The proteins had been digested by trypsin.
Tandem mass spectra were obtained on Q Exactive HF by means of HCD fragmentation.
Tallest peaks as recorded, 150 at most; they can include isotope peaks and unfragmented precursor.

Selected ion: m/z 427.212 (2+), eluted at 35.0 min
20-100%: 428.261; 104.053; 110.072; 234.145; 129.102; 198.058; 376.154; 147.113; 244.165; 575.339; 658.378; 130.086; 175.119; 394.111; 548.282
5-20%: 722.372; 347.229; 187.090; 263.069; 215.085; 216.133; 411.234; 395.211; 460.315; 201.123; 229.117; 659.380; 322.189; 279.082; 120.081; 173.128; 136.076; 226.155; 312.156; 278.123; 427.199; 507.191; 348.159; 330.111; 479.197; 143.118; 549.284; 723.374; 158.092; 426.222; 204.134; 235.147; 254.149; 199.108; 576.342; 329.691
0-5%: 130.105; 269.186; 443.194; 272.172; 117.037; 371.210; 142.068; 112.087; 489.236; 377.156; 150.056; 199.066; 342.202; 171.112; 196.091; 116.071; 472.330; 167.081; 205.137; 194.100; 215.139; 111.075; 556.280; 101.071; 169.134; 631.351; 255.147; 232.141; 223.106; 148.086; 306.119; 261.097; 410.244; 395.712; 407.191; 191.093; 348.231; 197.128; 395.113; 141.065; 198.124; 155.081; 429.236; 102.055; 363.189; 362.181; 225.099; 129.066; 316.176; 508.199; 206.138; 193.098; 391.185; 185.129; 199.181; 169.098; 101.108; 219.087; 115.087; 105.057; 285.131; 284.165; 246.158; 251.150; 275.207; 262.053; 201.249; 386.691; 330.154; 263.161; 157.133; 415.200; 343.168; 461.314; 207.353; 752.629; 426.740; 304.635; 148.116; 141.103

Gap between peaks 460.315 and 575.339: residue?
A gap of 115.024 fits aspartate (D), residue mass 115.027.

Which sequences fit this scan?
1) MM(ox)DLISK (95%)

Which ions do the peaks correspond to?
ion	m/z
y1	147.11
y2	234.15
y3	347.23
y4	460.32
y5	575.34
y6	722.37
b2	279.08
b3	394.11
b4	507.19
y1-18	129.10
y1-17	130.09
y2-18	216.13
y6-64	658.38
b2-64	215.09
b3-64	330.11
b4-64	443.19
b5-64	556.28
a4	479.20
precursor-64^2	395.21
internal DLI	342.20
internal M(ox)DL	376.15
internal DLIS	429.24
internal M(ox)DLI	489.24
K immonium	101.11
M immonium	104.05
M immonium M+1	105.06
y1-18 M+1	130.11
y1 M+1	148.12
y2 M+1	235.15
y3 M+1	348.23
internal M(ox)DL M+1	377.16
b3 M+1	395.11
precursor-64^2 M+1	395.71
y4 M+1	461.31
b4 M+1	508.20
y5 M+1	576.34
y6-64 M+1	659.38
y6 M+1	723.37

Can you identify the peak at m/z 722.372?
Assignment for m/z 722.372: y6, i.e. the last 6 residues (MDLISK), charge 1+.

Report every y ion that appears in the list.
y1, y2, y3, y4, y5 and y6.

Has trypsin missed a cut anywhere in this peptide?
No.

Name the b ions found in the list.
b2, b3 and b4.